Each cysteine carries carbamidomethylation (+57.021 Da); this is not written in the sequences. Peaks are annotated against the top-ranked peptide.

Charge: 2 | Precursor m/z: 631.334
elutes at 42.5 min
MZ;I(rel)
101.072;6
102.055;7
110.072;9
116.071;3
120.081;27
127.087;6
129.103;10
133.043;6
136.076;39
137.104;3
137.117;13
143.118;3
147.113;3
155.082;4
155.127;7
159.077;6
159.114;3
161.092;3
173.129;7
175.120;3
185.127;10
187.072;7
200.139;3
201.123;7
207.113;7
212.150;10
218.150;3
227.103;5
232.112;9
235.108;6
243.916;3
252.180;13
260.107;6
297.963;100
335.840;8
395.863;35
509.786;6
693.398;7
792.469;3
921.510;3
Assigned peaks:
y1 155.127
y2 252.180
y6 693.398
y7 792.469
y8 921.510
y9^2 509.786
b2 187.072
y1-H2O 137.117
a2 159.077
Imm-E 102.055
ID: GEGPEVDVNLPK[Label:13C(6)15N(2)]
Match probability: 0.90
Alternatives: none
Modifications: a heavy SILAC label on K12
Elemental formula: C48[13C]6H88N12[15N]2O20
Bonds covered: 7 of 11
Source protein: Neuroblast differentiation-associated protein AHNAK (AHNAK, Q09666)
Precursor neutral mass: 1260.653 Da

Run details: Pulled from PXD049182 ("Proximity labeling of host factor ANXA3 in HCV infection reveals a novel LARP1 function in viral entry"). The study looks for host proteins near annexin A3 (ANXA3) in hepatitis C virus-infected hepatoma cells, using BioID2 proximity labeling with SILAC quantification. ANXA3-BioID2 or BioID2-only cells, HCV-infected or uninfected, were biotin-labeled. Cleaved with trypsin. Spectra were recorded on Q Exactive using HCD fragmentation.